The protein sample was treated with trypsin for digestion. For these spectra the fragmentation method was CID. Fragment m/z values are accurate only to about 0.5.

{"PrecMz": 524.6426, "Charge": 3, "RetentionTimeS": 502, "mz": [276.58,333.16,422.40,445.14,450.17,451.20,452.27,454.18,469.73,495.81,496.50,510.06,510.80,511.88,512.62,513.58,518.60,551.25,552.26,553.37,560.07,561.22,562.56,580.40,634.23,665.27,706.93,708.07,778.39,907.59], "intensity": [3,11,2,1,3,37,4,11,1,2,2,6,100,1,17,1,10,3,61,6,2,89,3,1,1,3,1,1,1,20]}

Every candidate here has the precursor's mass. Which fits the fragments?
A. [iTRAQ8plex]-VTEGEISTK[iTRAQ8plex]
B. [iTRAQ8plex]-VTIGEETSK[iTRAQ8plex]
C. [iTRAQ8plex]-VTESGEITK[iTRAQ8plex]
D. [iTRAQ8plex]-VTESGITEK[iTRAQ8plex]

C = [iTRAQ8plex]-VTESGEITK[iTRAQ8plex]. The counts of b and y ions that match are 5 for A, 1 for B, 9 for C and 5 for D.

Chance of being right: 0.99
Annotated peaks:
- b7 2+, 510.80
- b8 2+, 561.22
- y2, 552.26
- y1, 451.20
- y3 2+, 333.16
- b6 2+, 454.18
- prec-H2O 3+, 518.60
- y2 13C, 553.37
- y1 13C, 452.27
- y3, 665.27
- y2 2+, 276.58
- b3, 634.23
- b5, 778.39